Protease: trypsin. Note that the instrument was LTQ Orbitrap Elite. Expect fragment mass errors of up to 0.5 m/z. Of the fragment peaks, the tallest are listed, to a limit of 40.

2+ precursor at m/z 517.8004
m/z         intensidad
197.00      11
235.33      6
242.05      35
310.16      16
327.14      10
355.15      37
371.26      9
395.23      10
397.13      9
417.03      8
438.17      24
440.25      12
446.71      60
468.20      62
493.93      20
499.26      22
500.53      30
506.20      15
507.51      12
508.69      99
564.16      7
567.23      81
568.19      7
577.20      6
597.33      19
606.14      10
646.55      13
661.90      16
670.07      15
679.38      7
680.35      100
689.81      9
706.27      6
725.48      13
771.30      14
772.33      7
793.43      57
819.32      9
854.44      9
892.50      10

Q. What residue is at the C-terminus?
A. Arginine, symbol R.

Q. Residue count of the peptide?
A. Length: 9 residues.

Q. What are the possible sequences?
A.
#1 AAVLLEQER[Label:13C(6)]: secure, 99%

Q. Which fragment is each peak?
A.
y2+ 310.16
y3+ 438.17
y4+ 567.23
y5+ 680.35
y6+ 793.43
y6++ 397.13
y7+ 892.50
y7++ 446.71
b3+ 242.05
b4+ 355.15
b5+ 468.20
b6+ 597.33
b7+ 725.48
b8+ 854.44
a5+ 440.25
parent-H2O++ 508.69
y4+ isotope 568.19

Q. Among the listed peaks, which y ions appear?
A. y2, y3, y4, y5, y6 and y7.